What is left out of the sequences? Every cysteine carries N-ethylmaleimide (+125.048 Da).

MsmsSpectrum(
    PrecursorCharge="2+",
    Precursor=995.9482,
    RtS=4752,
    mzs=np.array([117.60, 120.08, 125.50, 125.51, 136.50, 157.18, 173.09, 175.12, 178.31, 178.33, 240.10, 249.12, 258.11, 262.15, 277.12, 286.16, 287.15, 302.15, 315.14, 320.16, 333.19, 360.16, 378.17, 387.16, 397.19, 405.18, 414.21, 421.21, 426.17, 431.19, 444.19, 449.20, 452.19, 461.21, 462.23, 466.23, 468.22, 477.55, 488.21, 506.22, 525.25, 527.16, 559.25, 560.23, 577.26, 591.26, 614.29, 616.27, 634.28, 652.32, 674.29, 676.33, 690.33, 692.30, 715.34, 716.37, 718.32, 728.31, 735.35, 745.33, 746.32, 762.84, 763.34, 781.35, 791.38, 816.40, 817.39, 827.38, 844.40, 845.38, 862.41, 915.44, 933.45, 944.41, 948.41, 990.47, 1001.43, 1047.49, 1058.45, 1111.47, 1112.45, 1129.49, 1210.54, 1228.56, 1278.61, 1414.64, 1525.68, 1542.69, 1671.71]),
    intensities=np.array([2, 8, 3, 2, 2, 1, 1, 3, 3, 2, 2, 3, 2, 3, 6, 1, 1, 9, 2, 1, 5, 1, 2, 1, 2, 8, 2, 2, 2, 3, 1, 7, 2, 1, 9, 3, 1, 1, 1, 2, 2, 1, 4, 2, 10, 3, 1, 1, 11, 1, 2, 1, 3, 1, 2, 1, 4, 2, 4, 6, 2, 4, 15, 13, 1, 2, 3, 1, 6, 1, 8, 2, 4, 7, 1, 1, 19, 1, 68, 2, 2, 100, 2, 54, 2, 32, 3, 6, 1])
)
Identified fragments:
- y1 +R, 175.12
- y2 +S, 262.15
- y3 +A, 333.19
- y4 +E, 462.23
- y6 +GD, 634.28
- y7 +F, 781.35
- y8 +Y, 944.41
- y9 +G, 1001.43
- y10 +G, 1058.45
- y11 +A, 1129.49
- y12 +V, 1228.56
- y14 +QW, 1542.69
- b2 +AT, 173.09
- b3 +F, 320.16
- b4 +E, 449.20
- b5 +Q, 577.26
- b6 +W, 763.34
- b7 +V, 862.41
- b8 +A, 933.45
- b9 +G, 990.47
- b10 +G, 1047.49
- b11 +Y, 1210.54
- b13 +FG, 1414.64
- y6-18, 616.27
- y11-18, 1111.47
- y11-17, 1112.45
- y14-17, 1525.68
- y14-18^2, 762.84
- b3-18, 302.15
- b4-18, 431.19
- b5-18, 559.25
- b5-17, 560.23
- b6-18, 745.33
- b6-17, 746.32
- b7-18, 844.40
- b7-17, 845.38
- b8-18, 915.44
- a4, 421.21
- a6, 735.35
- int. EQ-18, 240.10
- int. TF, 249.12
- int. EQ, 258.11
- int. FE, 277.12
- int. WV, 286.16
- int. QW, 315.14
- int. TFE-18, 360.16
- int. TFE, 378.17
- int. FEQ-18, 387.16
- int. FEQ, 405.18
- int. QWV, 414.21
- int. EQW-18, 426.17
- int. EQW, 444.19
- int. TFEQ, 506.22
- int. FEQW, 591.26
- imm F, 120.08
Best match: ATFEQWVAGGYFGDEASR - very high, 99%
Formula: C90H123N23O29
Theoretical neutral mass: 1989.8857 Da
Error: -1.9 ppm
Observed mass: 1989.882 Da
Order not fixed by the main ion series: A1-T2

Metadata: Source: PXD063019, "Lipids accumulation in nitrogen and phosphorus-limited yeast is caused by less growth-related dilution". The study's record names Yarrowia lipolytica and Rhodotorula toruloides. Conditions of this sample: strain: IFO0880; material: cells; method: label-free data-dependent acquisition, Orbitrap Fusion Lumos. The digest was prepared with trypsin. Fragmented by HCD.